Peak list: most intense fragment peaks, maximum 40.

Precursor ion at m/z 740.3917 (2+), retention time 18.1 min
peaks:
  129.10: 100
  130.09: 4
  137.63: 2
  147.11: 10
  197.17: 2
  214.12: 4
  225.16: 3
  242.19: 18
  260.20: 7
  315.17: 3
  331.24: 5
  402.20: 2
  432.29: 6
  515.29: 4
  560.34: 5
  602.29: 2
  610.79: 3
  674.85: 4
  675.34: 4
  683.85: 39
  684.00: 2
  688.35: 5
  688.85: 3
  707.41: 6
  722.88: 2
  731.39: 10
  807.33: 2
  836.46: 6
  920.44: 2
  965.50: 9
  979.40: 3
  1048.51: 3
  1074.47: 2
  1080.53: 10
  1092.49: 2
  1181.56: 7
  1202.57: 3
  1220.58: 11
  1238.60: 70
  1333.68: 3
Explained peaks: 129.10: y1-H2O | 130.09: y1-NH3 | 147.11: y1 | 225.16: b2-NH3 | 242.19: b2 | 260.20: y2 | 331.24: y3 | 402.20: internal KGTD | 432.29: y4 | 515.29: b5 | 560.34: y5 | 602.29: b11-NH3++ | 610.79: b11++ | 674.85: y12-H2O++ | 675.34: y12-NH3++ | 683.85: y12++ | 707.41: y6 | 731.39: precursor-H2O++ | 836.46: y7 | 920.44: b8 | 965.50: y8 | 1048.51: b9 | 1080.53: y9 | 1181.56: y10 | 1202.57: b11-H2O | 1220.58: b11 | 1238.60: y11 | 1333.68: b12
Likeliest peptide: LKGTDEEFQTALK, 99%
Calculated monoisotopic mass: 1478.7617 Da; Neutral mass: 1478.769 Da

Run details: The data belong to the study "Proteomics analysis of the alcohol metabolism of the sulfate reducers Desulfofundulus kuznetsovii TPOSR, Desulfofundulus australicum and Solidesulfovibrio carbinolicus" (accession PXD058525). Experimental condition: material: cells; genotype: wild type; treatment: electron donor: ethanol; dose: 20 mM; medium: sulfate basal medium with cobalt and vitamin B12; time: mid-exponential phase. enzyme=trypsin. Data were collected with HCD fragmentation on Orbitrap Exploris 480.